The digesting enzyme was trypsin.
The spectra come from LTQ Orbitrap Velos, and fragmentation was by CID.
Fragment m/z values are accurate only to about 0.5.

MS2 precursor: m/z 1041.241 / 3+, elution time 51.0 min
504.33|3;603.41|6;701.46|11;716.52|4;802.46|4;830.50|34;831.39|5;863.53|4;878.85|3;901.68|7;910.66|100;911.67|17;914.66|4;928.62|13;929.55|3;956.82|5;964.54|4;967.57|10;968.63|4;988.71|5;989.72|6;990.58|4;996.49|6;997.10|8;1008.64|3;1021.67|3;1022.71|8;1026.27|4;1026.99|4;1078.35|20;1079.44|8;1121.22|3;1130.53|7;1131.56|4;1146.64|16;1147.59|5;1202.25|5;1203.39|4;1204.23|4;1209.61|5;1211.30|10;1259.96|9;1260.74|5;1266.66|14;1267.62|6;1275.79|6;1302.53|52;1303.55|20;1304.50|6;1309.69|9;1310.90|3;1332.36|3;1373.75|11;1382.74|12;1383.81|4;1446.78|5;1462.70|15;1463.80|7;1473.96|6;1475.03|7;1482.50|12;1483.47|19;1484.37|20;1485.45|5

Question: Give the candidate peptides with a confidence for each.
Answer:
* [TMT6plex]-QTLEEHYGDK[TMT6plex]PVGMGGTFIVQK[TMT6plex] (very strong, 99%)

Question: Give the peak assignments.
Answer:
910.66 → y13^2
1302.53 → b9
830.50 → b5 or b10^2
1303.55 → b9 isotope
1078.35 → y16^2
1146.64 → y17^2
1462.70 → y12
1266.66 → y10
928.62 → b12^2
1382.74 → y21^2
1373.75 → b21^2 or y21-H2O^2
701.46 → b4
967.57 → b6
1211.30 → y18^2
1309.69 → b20^2
1259.96 → b19^2
1022.71 → b14^2
1130.53 → b7
1463.80 → y12 isotope
1275.79 → y19^2
996.49 → y15^2
1267.62 → y10 isotope
603.41 → y3
1209.61 → y9
1131.56 → b7 isotope
716.52 → y4
964.54 → y6
863.53 → y5
968.63 → b6 isotope
504.33 → y2
1332.36 → y20^2
1021.67 → y7
878.85 → b11^2

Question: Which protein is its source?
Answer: Ester hydrolase C11orf54 homolog (Q91V76), residues 190 to 211; the same sequence is also encoded elsewhere (other genes: 1).

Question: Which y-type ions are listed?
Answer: y2, y3, y4, y5, y6, y7, y9, y10, y12, y13, y15, y16, y17, y18, y19, y20 and y21.